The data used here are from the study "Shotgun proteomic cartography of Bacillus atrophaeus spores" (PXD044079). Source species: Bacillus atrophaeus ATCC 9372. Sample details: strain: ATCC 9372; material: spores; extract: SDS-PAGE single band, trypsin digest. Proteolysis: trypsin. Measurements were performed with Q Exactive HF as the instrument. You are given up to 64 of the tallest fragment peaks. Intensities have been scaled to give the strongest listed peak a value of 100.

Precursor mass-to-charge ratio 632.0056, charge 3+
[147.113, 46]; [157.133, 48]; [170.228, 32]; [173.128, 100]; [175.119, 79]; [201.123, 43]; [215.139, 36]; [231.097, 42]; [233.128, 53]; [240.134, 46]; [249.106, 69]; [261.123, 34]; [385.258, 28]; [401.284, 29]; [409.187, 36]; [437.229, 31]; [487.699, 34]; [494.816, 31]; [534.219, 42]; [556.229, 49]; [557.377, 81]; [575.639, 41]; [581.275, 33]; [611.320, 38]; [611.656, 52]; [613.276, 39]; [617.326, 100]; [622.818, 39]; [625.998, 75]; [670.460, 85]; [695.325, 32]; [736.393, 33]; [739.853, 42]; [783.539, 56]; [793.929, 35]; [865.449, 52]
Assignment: LGHNNIGTEHILLGLVR, carrying a calcium ion in place of two protons (+37.947 Da) at an undetermined site (uncertain, 40%)
Observed mass: 1892.995 Da
Peak labels:
[147.113, 46] = ?; [157.133, 48] = ?; [170.228, 32] = ?; [173.128, 100] = ?; [175.119, 79] = y1+; [201.123, 43] = ?; [215.139, 36] = ?; [231.097, 42] = ?; [233.128, 53] = ?; [240.134, 46] = ?; [249.106, 69] = ?; [261.123, 34] = ?; [385.258, 28] = ?; [401.284, 29] = ?; [409.187, 36] = ?; [437.229, 31] = ?; [487.699, 34] = b9++; [494.816, 31] = ?; [534.219, 42] = ?; [556.229, 49] = b10++; [557.377, 81] = y5+; [575.639, 41] = ?; [581.275, 33] = ?; [611.320, 38] = ?; [611.656, 52] = ?; [613.276, 39] = ?; [617.326, 100] = ?; [622.818, 39] = ?; [625.998, 75] = prec-H2O+++; [670.460, 85] = y6+; [695.325, 32] = ?; [736.393, 33] = ?; [739.853, 42] = ?; [783.539, 56] = y7+; [793.929, 35] = y14++; [865.449, 52] = ?